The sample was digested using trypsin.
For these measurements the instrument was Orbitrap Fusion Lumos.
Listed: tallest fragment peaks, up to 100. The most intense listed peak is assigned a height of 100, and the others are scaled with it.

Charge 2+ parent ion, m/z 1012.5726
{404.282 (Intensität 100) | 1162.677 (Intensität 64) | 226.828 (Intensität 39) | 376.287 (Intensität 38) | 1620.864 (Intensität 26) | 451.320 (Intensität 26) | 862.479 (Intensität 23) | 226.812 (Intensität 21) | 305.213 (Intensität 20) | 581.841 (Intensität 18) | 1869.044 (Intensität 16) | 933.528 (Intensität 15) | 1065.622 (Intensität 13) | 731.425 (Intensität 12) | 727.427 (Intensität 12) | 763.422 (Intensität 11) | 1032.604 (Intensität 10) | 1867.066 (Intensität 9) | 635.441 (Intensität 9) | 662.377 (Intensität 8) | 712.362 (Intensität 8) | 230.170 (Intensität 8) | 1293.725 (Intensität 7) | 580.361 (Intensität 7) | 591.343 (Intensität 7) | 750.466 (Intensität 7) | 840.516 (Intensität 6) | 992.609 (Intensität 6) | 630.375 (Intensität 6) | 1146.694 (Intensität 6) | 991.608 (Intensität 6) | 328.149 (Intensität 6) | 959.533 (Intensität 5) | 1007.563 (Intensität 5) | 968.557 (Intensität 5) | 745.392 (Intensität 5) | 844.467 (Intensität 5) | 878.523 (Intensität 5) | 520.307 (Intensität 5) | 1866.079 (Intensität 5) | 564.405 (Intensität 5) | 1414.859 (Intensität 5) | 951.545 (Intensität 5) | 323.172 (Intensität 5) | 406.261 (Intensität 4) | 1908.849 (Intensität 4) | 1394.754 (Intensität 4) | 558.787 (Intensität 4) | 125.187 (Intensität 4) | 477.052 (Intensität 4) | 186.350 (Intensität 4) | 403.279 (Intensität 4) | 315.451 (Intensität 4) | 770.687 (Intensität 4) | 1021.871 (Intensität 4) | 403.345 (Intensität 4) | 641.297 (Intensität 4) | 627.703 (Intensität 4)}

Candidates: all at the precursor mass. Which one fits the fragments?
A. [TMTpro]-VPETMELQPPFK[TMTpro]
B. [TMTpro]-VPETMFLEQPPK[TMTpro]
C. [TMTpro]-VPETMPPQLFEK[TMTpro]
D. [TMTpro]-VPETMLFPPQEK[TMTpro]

The answer is C, [TMTpro]-VPETMPPQLFEK[TMTpro]. Counting the matched b and y ions gives 10 for A, 10 for B, 16 for C and 11 for D.

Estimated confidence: confident
Annotated peaks:
| m/z | ion |
|---|---|
| 404.282 | b1+ |
| 1162.677 | y7+ |
| 376.287 | a1+ |
| 1620.864 | y11+ |
| 451.320 | y1+ |
| 862.479 | b5+ |
| 305.213 | intact tag |
| 581.841 | y7++ |
| 1065.622 | y6+ |
| 731.425 | b4+ |
| 727.427 | y3+ |
| 712.362 | int(PPQLFE) |
| 1293.725 | y8+ |
| 580.361 | y2+ |
| 840.516 | y4+ |
| 630.375 | b3+ |
| 328.149 | int(PET) |
| 959.533 | b6+ |
| 968.557 | y5+ |
| 844.467 | b5-H2O+ |
| 951.545 | y5-NH3+ |
| 323.172 | int(PPQ) |
| 1394.754 | y9+ |
Apparently also in the isolation window: [TMTpro]-TNAATVAVIQDALK[TMTpro]/2 at m/z 1012.10, with b2+ 520.307, y2+ 564.405, b3+ 591.343, y3+ 635.441, b4+ 662.377, y4+ 750.466, b5+ 763.422, y5+ 878.523, b7+ 933.528, y6+ 991.608, b8+ 1032.604